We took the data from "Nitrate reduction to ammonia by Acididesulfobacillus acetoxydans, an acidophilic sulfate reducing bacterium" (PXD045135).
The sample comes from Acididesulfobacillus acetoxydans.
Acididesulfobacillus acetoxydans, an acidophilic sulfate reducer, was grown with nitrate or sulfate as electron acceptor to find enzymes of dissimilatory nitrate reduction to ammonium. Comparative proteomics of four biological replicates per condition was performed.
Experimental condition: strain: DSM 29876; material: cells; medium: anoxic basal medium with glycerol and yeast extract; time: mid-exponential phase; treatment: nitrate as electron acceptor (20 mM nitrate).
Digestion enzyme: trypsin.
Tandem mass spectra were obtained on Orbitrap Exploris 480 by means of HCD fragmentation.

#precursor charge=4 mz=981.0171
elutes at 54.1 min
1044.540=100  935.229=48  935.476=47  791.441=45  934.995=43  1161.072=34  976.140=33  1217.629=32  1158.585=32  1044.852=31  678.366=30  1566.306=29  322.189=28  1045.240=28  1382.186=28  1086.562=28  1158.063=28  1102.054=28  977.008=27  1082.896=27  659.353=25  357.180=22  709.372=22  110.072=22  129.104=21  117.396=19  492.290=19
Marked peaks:
| m/z | ion |
|---|---|
| 1086.562 | y9 |
| 322.189 | b3 +LAH |
| 492.290 | b5 +GI |
| 678.366 | b7 +DA |
| 791.441 | b8 +L |
| 709.372 | b14++ |
| 357.180 | GIDA internal |
| 110.072 | imm H |
Proposed peptides:
1. LAHGIDALPASLEEALTELSKDSVMKDALGEHIYQR: low
Measured neutral mass: 3920.039 Da